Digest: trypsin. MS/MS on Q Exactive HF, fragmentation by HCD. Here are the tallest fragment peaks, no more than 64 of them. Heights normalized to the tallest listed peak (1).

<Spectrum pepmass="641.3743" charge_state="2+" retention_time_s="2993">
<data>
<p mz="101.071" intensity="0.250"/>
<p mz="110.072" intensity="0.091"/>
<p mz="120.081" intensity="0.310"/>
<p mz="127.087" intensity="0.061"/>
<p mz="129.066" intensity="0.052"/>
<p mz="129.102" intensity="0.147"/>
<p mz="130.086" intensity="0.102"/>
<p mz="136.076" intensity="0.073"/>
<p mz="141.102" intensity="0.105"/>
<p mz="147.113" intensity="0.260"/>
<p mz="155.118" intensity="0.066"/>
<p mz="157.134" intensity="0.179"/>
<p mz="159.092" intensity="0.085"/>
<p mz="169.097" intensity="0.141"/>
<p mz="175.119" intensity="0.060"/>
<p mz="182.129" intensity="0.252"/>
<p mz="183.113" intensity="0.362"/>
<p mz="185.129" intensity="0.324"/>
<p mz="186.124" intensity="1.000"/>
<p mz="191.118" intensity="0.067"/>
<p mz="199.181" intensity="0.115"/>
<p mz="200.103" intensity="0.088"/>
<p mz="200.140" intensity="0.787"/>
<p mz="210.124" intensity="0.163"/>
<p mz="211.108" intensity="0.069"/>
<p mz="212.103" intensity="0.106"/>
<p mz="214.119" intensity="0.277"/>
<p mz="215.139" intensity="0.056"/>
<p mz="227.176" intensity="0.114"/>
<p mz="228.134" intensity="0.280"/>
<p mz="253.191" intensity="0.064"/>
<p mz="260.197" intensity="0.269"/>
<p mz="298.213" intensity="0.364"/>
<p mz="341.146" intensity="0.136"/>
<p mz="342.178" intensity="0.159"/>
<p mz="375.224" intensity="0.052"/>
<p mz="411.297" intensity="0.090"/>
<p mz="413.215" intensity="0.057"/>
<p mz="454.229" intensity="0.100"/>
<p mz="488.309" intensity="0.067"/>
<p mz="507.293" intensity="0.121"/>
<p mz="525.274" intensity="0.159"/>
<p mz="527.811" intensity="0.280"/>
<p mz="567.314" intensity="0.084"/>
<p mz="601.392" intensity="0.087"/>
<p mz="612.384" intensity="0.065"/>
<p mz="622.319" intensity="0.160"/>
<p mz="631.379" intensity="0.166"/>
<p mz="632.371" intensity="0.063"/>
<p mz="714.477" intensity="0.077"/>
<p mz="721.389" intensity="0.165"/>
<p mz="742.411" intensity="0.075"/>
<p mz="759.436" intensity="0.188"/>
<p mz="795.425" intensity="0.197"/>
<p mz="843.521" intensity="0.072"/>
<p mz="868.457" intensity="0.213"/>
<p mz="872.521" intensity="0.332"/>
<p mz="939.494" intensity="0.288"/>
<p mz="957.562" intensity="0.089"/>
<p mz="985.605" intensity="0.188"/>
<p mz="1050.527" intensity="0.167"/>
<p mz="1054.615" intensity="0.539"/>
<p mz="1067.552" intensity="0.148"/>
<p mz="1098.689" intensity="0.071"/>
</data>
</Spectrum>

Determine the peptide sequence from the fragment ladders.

Since the precursor at m/z 641.3743 has charge 2+, its neutral mass is 1280.734 Da.

y series | from C-terminus | start H2O + H+ (19.018):
y1 147.113: +128.095 = K
y2 260.197: +113.084 = L/I
y3 375.224: +115.027 = D
y4 488.309: +113.085 = L/I
y5 601.392: +113.083 = L/I
y6 714.477: +113.085 = L/I
y7 843.521: +129.044 = E
y8 957.562: +114.041 = N
y9 1054.615: +97.053 = P
From the end of the y ladder to the whole peptide (MH+): 227.13 = maybe A + R, or L/I + N, or Q + V; order not shown

The steps fix (227.13 Da)PNELLLDLK, where a mass stands for residues that they leave open. Leu and Ile weigh the same, so both are written L.

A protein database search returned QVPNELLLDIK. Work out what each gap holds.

227.13 = QV (calculated 227.127)
Calculated mass 1280.734 Da; observed 1280.734 Da.

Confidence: 0.99
Assigned peaks: y1 147.113, y2 260.197, y3 375.224, y4 488.309, y5 601.392, y6 714.477, y7 843.521, y8 957.562, y9 1054.615, y9 2+ 527.811, b2 228.134, y1-H2O 129.102, y1-NH3 130.086, b2-H2O 210.124, b2-NH3 211.108, a1 101.071, a2 200.140, p-H2O 2+ 632.371, int. PNE 341.146, int. PNEL 454.229, int. PNELL 567.314
Probably mixed in: NVQAFVDNFVK [z=2] - b2 214.119, b3 342.178, b4 413.215, y4 507.293, y5 622.319, y6 721.389, y7 868.457, y8 939.494, y9 1067.552